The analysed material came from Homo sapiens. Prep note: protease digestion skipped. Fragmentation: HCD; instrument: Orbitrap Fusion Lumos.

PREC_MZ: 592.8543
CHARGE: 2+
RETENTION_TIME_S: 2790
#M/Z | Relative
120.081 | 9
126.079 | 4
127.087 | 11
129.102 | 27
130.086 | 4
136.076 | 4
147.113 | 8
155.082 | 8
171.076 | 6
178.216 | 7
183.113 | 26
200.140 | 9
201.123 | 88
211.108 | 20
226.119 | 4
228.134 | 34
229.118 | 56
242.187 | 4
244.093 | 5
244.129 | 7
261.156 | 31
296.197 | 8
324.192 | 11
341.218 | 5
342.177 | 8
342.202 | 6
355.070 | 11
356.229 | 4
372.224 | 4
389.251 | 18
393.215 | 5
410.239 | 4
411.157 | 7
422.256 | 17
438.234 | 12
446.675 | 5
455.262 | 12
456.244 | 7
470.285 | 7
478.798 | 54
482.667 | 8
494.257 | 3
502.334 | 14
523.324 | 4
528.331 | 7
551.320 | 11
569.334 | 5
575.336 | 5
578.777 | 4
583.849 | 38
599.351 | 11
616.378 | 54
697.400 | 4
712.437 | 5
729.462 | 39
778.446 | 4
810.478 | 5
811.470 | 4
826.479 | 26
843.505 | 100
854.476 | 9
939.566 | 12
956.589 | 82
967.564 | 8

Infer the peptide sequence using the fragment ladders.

The neutral mass is 1183.694 Da for the 2+ precursor at m/z 592.8543.

y-ion ladder, read starting at the C-terminus, from H2O plus a proton (19.018):
y1 147.113: +128.095 = K
y2 261.156: +114.043 = N
y3 389.251: +128.095 = K
y4 502.334: +113.083 = L/I
y5 616.378: +114.044 = N
y6 729.462: +113.084 = L/I
y7 843.505: +114.043 = N
y8 956.589: +113.084 = L/I
Last y ion to MH+: 228.11 = a gap that fits D + L/I, or E + V, or M + P (order open)

The b ladder begins at 1.007 (a proton) and is read from the N-terminus:
b2 229.118: +228.111 = a gap that fits D + L/I, or E + V, or M + P (order open)
b3 342.202: +113.084 = L/I
b4 456.244: +114.042 = N
b5 569.334: +113.090 = L/I

Sequence with mass gaps: [228.111]LNLNLKNK. Each L may be isoleucine.

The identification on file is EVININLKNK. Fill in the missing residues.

228.111 = EV (calculated 228.111)
The whole peptide comes to 1183.692 Da, against 1183.694 measured.

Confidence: 99%
Assigned peaks: y7 at 843.505; a2 at 201.123; y8 at 956.589; b2 at 229.118; y5 at 616.378; y8++ at 478.798; y6 at 729.462; precursor-H2O++ at 583.849; IN internal at 228.134; y2 at 261.156; y1-H2O at 129.102; y7-NH3 at 826.479; b2-H2O at 211.108; y3 at 389.251; y7++ at 422.256; y4 at 502.334; b4-H2O at 438.234; ININ internal at 455.262; y8-NH3 at 939.566; b5-H2O at 551.320; y5-NH3 at 599.351; b3-H2O at 324.192; IN-CO internal at 200.140; y1 at 147.113; NIN internal at 342.177; b4 at 456.244; y2-NH3 at 244.129; y8-NH3++ at 470.285; y9++ at 528.331; b3 at 342.202; b5 at 569.334; y6-NH3 at 712.437; INI internal at 341.218; NLK internal at 356.229; LK internal at 242.187; y3-NH3 at 372.224; b7-H2O at 778.446; y1-NH3 at 130.086